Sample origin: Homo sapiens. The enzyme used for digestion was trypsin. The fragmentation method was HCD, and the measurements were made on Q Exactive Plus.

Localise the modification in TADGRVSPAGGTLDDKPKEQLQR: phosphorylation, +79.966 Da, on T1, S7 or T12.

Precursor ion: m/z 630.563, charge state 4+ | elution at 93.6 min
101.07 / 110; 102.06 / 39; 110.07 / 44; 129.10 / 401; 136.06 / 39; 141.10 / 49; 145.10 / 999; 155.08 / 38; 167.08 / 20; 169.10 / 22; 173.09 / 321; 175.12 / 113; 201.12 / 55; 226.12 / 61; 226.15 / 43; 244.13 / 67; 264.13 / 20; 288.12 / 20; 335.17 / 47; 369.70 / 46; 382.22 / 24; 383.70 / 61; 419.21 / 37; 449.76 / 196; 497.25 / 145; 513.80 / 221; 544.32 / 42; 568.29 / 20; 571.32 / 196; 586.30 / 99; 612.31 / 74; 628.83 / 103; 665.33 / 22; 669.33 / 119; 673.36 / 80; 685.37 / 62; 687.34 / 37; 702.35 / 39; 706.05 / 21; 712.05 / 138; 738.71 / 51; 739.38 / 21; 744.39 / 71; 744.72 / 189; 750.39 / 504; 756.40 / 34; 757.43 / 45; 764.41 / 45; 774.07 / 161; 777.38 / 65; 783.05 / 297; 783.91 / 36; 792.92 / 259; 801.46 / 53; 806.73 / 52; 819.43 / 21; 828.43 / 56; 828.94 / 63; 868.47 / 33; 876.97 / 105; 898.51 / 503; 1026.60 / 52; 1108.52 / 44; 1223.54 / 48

Compatible with y14++ at 792.92, y15++ at 828.43 and y16++ at 876.97: S7. Not compatible: T12. Checked against b2 at 173.09, y20+++ at 744.72 and y21+++ at 783.05: S7 fits, no fit for T1. With the modification at S7, the peptide reads TADGRVS[+79.9663]PAGGTLDDKPKEQLQR.

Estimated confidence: secure
Fragment matches: 145.10 -> a2, 898.51 -> y7, 173.09 -> b2, 783.05 -> y21+++, 792.92 -> y14++, 513.80 -> y8++, 449.76 -> y7++, 571.32 -> y9++, 744.72 -> y20+++, 669.33 -> b7-H3PO4, 175.12 -> y1, 101.07 -> immonium Q, 876.97 -> y16++, 628.83 -> y10++, 673.36 -> y5, 244.13 -> int DK, 828.94 -> y15++ M+1, 685.37 -> y11++, 226.12 -> int PAG, 383.70 -> b8-H3PO4++, 828.43 -> y15++, 801.46 -> y6, 1026.60 -> y8, 806.73 -> y22+++, 141.10 -> int PA-CO, 335.17 -> b7-H3PO4++, 764.41 -> y13++, 226.15 -> int KP, 544.32 -> y4, 102.06 -> immonium E, 155.08 -> b2-H2O, 419.21 -> b9-H3PO4++, 783.91 -> y14-H2O++, 169.10 -> int PA, 819.43 -> y15-H2O++, 288.12 -> b3